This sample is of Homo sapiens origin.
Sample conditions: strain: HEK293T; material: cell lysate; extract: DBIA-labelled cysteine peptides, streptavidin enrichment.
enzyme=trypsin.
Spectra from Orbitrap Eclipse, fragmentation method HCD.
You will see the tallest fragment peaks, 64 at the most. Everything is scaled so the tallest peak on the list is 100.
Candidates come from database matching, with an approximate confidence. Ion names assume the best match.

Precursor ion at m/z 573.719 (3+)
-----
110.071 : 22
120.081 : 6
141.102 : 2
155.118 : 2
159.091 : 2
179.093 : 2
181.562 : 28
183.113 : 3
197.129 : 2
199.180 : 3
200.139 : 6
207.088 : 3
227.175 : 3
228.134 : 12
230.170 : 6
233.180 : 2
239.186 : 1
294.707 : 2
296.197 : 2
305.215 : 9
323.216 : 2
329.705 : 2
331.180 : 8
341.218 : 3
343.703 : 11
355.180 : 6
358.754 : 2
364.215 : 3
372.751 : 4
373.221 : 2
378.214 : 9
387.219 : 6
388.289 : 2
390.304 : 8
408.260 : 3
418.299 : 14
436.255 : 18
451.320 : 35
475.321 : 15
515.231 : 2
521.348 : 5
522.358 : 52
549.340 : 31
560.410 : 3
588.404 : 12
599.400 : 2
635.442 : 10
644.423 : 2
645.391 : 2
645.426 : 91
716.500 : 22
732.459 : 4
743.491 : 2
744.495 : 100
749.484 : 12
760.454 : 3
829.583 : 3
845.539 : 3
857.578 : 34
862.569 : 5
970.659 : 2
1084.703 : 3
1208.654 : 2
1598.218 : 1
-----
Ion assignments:
- 744.495: b5
- 645.426: b4
- 522.358: y2
- 451.320: y1
- 857.578: b6
- 716.500: a5
- 475.321: b2
- 418.299: b1
- 588.404: b3
- 749.484: y4
- 228.134: int. LN
- 635.442: y3
- 305.215: cleaved tag
- 390.304: a1
- 200.139: int. LN-CO
- 862.569: y5
- 732.459: y4-NH3
- 199.180: int. IL-CO
- 829.583: a6
- 560.410: a3
- 341.218: int. ILN
- 1084.703: b8
- 845.539: y5-NH3
- 227.175: int. IL
- 970.659: b7
Candidates:
1. (+304.21)-IGLGVILNLAK(+304.21) 99%
Modified residues: a TMTpro tag on the N-terminus and a TMTpro tag on K11; Formula: C68[13C]14H145N15[15N]4O19; Intensity explained: 69%; Bond coverage: 10 of 10; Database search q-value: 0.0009; Protein: NAD(+) hydrolase SARM1 (SARM1, Q6SZW1); Species: Homo sapiens; Neutral mass: 1718.135 Da; Order not fixed by the main ion series: none